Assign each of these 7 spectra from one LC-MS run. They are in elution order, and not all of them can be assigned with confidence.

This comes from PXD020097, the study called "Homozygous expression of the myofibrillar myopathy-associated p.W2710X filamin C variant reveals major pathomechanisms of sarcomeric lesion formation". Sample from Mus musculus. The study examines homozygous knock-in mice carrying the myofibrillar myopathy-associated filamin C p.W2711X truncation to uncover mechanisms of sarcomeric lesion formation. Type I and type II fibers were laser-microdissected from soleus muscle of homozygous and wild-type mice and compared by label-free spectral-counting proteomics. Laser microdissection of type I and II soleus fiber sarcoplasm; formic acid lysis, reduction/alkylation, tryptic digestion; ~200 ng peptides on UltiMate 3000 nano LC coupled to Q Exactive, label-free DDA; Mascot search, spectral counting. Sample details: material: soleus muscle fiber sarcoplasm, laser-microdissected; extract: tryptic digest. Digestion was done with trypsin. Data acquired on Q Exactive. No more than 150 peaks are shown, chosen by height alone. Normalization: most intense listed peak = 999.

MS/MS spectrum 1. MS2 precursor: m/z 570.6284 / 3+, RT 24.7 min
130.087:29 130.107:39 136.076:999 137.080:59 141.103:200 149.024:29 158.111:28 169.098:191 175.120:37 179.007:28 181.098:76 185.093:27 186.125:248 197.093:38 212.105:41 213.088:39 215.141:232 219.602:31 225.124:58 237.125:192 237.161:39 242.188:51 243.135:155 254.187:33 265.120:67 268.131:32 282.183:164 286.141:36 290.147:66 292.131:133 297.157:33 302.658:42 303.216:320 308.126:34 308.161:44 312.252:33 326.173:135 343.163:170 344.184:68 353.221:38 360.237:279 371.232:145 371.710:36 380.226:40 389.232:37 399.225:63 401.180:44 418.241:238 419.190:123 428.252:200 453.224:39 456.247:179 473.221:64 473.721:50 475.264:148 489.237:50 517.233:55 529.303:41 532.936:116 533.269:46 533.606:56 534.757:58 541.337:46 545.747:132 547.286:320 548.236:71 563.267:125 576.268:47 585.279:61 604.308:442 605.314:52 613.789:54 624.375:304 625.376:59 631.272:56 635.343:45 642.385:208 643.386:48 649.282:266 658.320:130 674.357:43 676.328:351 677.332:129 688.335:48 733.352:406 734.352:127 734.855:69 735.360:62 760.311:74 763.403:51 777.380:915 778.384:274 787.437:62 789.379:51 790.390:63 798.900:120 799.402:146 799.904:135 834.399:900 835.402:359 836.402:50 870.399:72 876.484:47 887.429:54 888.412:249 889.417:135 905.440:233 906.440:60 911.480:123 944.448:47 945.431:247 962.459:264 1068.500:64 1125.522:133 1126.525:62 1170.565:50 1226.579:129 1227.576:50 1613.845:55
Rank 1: IKE(cam)LTYQTEEDRK
Est. probability: 30%
Other candidates: (cam)-IKELTYQTEEDRK (25%); IK(cam)ELTYQTEEDRK (10%)
The fragments leave the site open.
Assignments for the first candidate: y1-17 130.09, imm Y 136.08, imm Y 13C 137.08, b2 242.19, y2 303.22, internal EDR 401.18, y3 418.24, b3 428.25, y7^2+ 453.22, internal KE(cam)LT 529.30, y12^3+ 532.94, y12^3+ 13C 533.27, y12^3+ 13C2 533.61, y8^2+ 534.76, b4 541.34, y4 547.29, y9-18^2+ 576.27, y9^2+ 585.28, b5-18 624.38, b5-18 13C 625.38, b5 642.39, b5 13C 643.39, y5-18 658.32, y5 676.33, y5 13C 677.33, y6 777.38, y6 13C 778.38, b6-18 787.44, y12-17^2+ 790.39, y12^2+ 798.90, y12^2+ 13C 799.40, y12^2+ 13C2 799.90, y7-18 887.43, y7-17 888.41, y7-17 13C 889.42, y7 905.44, y7 13C 906.44, y8 1068.50

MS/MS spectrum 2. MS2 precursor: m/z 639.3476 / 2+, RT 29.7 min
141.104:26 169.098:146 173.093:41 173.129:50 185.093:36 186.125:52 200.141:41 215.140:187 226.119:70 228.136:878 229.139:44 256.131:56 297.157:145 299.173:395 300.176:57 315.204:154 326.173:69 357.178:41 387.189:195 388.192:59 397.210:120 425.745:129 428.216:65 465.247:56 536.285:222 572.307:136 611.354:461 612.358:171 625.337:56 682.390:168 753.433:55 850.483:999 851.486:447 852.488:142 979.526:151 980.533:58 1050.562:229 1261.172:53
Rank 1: AK(fo)AEPAAPQAPAK
Est. probability: 85%
Assignments: internal PA-28 141.10, internal PA 169.10, a2 200.14, internal PQ 226.12, b2 228.14, b2 13C 229.14, internal APQ 297.16, b3 299.17, b3 13C 300.18, y3 315.20, internal K(fo)AE 357.18, y9^2+ 425.75, b4 428.22, internal PAAPQ 465.25, internal PAAPQA 536.29, y6 611.35, y6 13C 612.36, y7 682.39, y8 753.43, y9 850.48, y9 13C 851.49, y9 13C2 852.49, y10 979.53, y10 13C 980.53, y11 1050.56

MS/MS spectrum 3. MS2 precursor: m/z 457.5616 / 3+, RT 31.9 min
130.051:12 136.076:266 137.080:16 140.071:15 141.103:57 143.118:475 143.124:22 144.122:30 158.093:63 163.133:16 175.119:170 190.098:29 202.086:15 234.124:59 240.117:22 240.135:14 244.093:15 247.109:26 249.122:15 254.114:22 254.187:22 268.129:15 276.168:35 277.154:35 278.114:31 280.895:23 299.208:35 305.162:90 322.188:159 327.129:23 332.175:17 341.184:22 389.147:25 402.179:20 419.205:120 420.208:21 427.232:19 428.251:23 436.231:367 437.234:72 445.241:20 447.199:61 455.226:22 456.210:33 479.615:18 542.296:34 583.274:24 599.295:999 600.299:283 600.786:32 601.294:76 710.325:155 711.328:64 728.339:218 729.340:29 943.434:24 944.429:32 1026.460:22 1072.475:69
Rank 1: (cam)-LKENTEYNFR
Est. probability: 90%
Assignments: imm Y 136.08, imm Y 13C 137.08, b2-18^2+ 141.10, a1 143.12, a1 13C 144.12, y1-17 158.09, y1 175.12, internal EN 244.09, internal YN 278.11, b2 299.21, y2-17 305.16, y2 322.19, y3-17 419.21, y3-17 13C 420.21, b3 428.25, y3 436.23, y3 13C 437.23, b4 542.30, y4 599.30, y4 13C 600.30, y9^2+ 600.79, y5-18 710.33, y5-18 13C 711.33, y5 728.34, y5 13C 729.34, y7 943.43, y8 1072.48

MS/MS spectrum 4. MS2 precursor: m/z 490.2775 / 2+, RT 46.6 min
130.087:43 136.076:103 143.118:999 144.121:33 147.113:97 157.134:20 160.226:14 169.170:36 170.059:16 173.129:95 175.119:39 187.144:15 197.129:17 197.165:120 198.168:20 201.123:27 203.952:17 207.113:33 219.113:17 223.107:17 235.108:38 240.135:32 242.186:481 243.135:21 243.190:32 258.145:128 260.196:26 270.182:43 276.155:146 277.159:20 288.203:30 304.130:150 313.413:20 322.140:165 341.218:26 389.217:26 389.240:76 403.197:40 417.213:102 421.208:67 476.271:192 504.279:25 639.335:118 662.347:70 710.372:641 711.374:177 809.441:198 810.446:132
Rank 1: (cam)-IVAYSIEK
Est. probability: 90%
Assignments: y1-17 130.09, imm Y 136.08, a1 143.12, a1 13C 144.12, y1 147.11, internal SI-28 173.13, internal SI 201.12, internal AY-28 207.11, internal AY 235.11, a2 242.19, internal IE 243.14, a2 13C 243.19, y2-18 258.15, b2 270.18, y2 276.16, y2 13C 277.16, internal AYS-18 304.13, internal AYS 322.14, b3 341.22, y3 389.24, internal VAYS 421.21, y4 476.27, b4 504.28, y5 639.34, y6 710.37, y6 13C 711.37, y7 809.44, y7 13C 810.45

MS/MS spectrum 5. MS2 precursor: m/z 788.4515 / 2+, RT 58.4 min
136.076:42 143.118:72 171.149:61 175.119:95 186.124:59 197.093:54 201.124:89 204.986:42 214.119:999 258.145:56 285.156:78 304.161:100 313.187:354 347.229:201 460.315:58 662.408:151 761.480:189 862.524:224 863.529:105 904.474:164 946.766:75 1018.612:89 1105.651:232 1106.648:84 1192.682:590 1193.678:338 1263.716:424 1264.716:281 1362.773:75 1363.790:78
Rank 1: VNVASSK(fo)TVTTLSIK
Est. probability: 90%
Assignments: a2 186.12, b2-17 197.09, internal TV 201.12, b2 214.12, internal K(fo)T 258.15, internal NVA 285.16, b3 313.19, y3 347.23, y4 460.32, y6 662.41, y7 761.48, y8 862.52, y8 13C 863.53, y9 1018.61, y10 1105.65, y10 13C 1106.65, y11 1192.68, y11 13C 1193.68, y12 1263.72, y12 13C 1264.72, y13 1362.77

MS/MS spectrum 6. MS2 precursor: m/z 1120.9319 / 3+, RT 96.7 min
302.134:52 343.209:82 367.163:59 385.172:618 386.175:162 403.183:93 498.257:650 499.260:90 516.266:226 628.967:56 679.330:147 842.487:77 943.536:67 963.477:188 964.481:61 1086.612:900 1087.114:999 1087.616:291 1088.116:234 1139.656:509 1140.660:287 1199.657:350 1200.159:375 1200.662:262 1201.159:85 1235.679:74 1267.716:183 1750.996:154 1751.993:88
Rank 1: (fo)-SSVTLYVNAPEPPQVLQELQPVTVQSGKPAR
Est. probability: 35%
Assignments: b3 302.13, y3 343.21, b4-18 385.17, b4-18 13C 386.18, b4 403.18, b5-18 498.26, b5-18 13C 499.26, b5 516.27, b6 679.33, y8 842.49, y9 943.54, b9 963.48, b9 13C 964.48, y20^2+ 1086.61, y20^2+ 13C 1087.11, y20^2+ 13C2 1087.62, y20^2+ 13C3 1088.12, y11 1139.66, y11 13C 1140.66, y22^2+ 1199.66, y22^2+ 13C 1200.16, y22^2+ 13C2 1200.66, y22^2+ 13C3 1201.16, y12 1267.72, y16 1751.00, y16 13C 1751.99

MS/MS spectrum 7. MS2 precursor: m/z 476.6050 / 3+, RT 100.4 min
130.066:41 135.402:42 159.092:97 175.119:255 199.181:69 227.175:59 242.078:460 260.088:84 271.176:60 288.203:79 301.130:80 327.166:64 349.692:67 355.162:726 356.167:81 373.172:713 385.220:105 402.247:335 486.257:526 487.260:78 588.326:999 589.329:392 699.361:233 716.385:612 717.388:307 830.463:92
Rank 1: (cam)-DSLLIIQWNIR
Est. probability: 75%
Assignments: imm W 159.09, y1 175.12, internal LL-28 199.18, internal LL 227.18, b2-18 242.08, b2 260.09, y2-17 271.18, y2 288.20, internal WN 301.13, b3-18 355.16, b3-18 13C 356.17, b3 373.17, y3-17 385.22, y3 402.25, b4 486.26, b4 13C 487.26, y4 588.33, y4 13C 589.33, y5-17 699.36, y5 716.39, y5 13C 717.39